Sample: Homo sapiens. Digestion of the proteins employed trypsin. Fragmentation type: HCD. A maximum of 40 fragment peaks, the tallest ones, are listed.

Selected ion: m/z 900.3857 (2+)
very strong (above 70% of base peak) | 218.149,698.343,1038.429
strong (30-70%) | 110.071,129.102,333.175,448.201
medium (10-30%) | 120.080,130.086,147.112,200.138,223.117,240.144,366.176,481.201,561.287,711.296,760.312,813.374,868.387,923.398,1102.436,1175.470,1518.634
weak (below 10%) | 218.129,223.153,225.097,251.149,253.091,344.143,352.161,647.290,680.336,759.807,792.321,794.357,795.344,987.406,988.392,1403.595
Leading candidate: M[Oxidation]REMFFEDHIDDAK [moderate] or MREM[Oxidation]FFEDHIDDAK [very low]
Source protein: CCR4-NOT transcription complex subunit 7 (CNOT7, Q9UIV1) | Position in protein: 241-254
Ion assignments (top candidate): y2 at 218.149 | b8-CH4SO at 1038.429 | y6 at 698.343 | y4 at 448.201 | H immonium at 110.071 | y3 at 333.175 | y1-H2O at 129.102 | y1 at 147.112 | b8 at 1102.436 | y1-NH3 at 130.086 | y5 at 561.287 | int DHID at 481.201 | y7 at 813.374 | b12-CH4SO at 1518.634 | y2-H2O at 200.138 | precursor-CH4SO++ at 868.387 | b5 at 711.296 | b2-CH4SO at 240.144 | int DHI at 366.176 | F immonium at 120.080 | int HI at 251.149 | b6-CH4SO at 794.357 | int DH-CO at 225.097 | y6-H2O at 680.336 | b7 at 987.406 | int HI-CO at 223.153 | b11-CH4SO at 1403.595 | int IDD at 344.143 | int DH at 253.091